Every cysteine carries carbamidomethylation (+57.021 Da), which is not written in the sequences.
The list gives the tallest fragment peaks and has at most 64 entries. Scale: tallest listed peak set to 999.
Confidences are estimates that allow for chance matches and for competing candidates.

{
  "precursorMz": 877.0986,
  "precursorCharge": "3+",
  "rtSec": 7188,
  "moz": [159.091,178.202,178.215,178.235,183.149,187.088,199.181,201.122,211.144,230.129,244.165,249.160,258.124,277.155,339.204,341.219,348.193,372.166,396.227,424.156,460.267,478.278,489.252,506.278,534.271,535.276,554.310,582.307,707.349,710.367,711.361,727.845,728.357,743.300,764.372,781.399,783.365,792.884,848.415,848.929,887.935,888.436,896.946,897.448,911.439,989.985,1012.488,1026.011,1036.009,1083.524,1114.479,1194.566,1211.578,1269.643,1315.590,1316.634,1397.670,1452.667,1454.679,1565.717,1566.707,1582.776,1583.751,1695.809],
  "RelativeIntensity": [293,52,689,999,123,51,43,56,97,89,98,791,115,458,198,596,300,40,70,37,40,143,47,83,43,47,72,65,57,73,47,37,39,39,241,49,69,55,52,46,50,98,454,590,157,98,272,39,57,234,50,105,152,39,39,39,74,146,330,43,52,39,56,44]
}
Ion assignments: none made
Likeliest peptide: none found

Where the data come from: The sample was prepared from Arabidopsis thaliana. Conditions of this sample: strain: Col-0; method: IP-MS, 140 min gradient, Orbitrap. The sample was digested using trypsin. Fragmentation | HCD.